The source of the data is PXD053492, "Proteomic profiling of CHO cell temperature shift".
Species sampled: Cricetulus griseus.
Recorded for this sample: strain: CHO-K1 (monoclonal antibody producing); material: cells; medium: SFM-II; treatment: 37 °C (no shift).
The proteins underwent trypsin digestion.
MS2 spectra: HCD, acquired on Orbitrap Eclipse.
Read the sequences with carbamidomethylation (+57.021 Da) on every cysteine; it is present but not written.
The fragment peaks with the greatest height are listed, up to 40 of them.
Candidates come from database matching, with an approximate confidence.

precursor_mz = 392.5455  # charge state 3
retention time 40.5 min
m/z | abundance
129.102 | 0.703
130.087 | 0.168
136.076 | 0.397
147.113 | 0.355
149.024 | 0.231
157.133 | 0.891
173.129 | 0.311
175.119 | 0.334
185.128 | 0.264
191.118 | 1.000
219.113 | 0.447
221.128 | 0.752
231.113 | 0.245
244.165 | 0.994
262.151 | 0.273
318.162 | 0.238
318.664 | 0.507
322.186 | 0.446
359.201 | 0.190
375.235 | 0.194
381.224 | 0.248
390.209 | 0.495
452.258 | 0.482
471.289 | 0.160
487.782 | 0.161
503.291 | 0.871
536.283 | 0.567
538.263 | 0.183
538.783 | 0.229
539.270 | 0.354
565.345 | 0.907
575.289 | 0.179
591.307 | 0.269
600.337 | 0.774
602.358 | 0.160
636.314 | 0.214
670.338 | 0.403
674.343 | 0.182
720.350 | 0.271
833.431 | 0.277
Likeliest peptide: VDKLESELSR
Confidence in the match: 90%
PTMs: none
Elemental formula: C49H86N14O19
Calculated monoisotopic mass: 1174.6194 Da
Error: -4.0 ppm
Bond coverage: 7 of 9
Assigned peaks: {"175.119": "y1", "262.151": "y2", "375.235": "y3", "538.783": "y9++", "591.307": "y5", "720.350": "y6", "833.431": "y7"}